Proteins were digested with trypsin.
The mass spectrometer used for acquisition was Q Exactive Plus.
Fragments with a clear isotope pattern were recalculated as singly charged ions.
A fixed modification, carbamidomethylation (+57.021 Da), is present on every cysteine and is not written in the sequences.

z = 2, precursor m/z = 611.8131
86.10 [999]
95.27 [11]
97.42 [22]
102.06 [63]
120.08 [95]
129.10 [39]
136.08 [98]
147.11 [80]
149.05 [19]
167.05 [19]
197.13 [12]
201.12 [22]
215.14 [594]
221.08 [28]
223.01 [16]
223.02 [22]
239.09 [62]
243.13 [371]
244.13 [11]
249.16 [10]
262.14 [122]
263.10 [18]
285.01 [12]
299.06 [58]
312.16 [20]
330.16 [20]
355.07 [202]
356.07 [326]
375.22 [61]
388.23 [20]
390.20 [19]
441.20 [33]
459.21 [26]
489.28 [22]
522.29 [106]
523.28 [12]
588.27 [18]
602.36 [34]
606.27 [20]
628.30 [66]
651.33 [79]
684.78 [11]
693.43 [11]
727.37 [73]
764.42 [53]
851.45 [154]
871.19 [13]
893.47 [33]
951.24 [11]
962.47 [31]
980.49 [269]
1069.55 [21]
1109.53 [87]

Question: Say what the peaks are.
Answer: 147.11 -> y1 +K | 262.14 -> y2 +D | 375.22 -> y3 +L | 522.29 -> y4 +F | 651.33 -> y5 +E | 764.42 -> y6 +L | 851.45 -> y7 +S | 980.49 -> y8 +E | 1109.53 -> y9 +E | 243.13 -> b2 +LE | 459.21 -> b4 +ES | 129.10 -> y1-H2O | 962.47 -> y8-H2O | 441.20 -> b4-H2O | 215.14 -> a2 | 201.12 -> int(SL) | 312.16 -> int(ESL-H2O) | 330.16 -> int(ESL) | 390.20 -> int(LEF) | 86.10 -> immonium L/I | 102.06 -> immonium E | 120.08 -> immonium F

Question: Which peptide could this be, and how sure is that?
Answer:
1) LEESLEFLDK (prob. 99%)

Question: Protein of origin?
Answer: Uncharacterized protein (NVIE_029750, A0A060HL58), residues 118 to 127.